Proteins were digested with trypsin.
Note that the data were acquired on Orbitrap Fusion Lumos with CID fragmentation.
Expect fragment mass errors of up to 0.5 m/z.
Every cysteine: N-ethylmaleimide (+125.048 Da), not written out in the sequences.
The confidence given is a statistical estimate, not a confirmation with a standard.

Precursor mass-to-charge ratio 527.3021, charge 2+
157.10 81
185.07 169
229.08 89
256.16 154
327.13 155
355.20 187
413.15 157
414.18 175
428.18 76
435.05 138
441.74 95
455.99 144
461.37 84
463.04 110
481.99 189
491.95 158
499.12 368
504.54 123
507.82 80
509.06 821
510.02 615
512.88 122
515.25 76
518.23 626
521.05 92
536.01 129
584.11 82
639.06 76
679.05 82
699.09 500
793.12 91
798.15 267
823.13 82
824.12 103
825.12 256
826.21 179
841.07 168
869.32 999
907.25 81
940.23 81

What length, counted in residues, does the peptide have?
It has 9 residues.

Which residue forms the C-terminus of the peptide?
Lysine (K).

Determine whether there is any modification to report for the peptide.
No, none.

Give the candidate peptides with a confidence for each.
ALAVYFLEK (0.99)

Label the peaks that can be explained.
157.10: a2, 185.07: b2, 256.16: b3, 355.20: b4, 435.05: y7(2+), 491.95: y8(2+), 536.01: y4, 699.09: y5, 798.15: y6, 869.32: y7, 907.25: b8

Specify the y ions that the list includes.
y4, y5, y6, y7 and y8.

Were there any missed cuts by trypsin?
Zero.